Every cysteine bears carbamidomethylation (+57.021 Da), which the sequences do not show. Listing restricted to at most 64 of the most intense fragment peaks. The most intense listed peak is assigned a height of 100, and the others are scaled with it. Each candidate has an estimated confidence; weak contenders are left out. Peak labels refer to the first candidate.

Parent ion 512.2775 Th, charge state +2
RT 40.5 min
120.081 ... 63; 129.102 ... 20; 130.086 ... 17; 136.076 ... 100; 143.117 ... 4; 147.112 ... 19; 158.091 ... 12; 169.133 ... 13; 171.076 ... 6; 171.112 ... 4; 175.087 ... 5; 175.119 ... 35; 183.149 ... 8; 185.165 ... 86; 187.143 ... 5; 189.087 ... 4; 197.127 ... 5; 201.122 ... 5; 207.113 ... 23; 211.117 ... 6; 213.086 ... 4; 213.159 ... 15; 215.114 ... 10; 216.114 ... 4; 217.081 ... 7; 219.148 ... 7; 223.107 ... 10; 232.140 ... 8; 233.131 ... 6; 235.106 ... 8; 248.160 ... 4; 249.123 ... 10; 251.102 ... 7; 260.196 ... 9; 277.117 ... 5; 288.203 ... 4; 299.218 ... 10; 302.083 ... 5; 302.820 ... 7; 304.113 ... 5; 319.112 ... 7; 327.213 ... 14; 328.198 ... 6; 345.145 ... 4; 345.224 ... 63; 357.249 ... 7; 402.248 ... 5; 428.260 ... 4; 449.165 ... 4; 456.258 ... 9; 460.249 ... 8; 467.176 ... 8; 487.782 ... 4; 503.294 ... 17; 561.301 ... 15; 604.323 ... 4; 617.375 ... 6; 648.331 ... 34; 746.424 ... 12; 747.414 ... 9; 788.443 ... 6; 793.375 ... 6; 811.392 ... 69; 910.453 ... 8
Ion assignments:
136.076,imm Y
143.117,internal-IG-CO
158.091,y1-NH3
171.076,internal-ST-H2O
171.112,internal-IG
175.119,y1
185.165,a2
189.087,internal-ST
213.159,b2
215.114,y2-NH3
217.081,internal-TD
223.107,internal-YS-CO
232.140,y2
251.102,internal-YS
304.113,internal-STD
327.213,y3-H2O
328.198,y3-NH3
345.224,y3
460.249,y4
467.176,internal-YSTD
561.301,y5
648.331,y6
793.375,y7-H2O
811.392,y7
910.453,y8
Candidate: LVYSTDIGR (confidence 99%)
Mods: none
Molecular formula: C45H74N12O15
Theoretical neutral mass: 1022.5397 Da
Error: +0.8 ppm
Intensity explained: 60%
Bond coverage: 8 of 8
Protein match: Uncharacterized protein YciH (PMI1312, B4EW03)
Protein positions: 7-15
Organism: Proteus mirabilis
Residues whose order the peaks leave open: none

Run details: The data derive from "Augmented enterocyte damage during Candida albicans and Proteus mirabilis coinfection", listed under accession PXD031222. The study covers Candida albicans and Proteus mirabilis HI4320. Digest: trypsin. MS instrument: Q Exactive HF.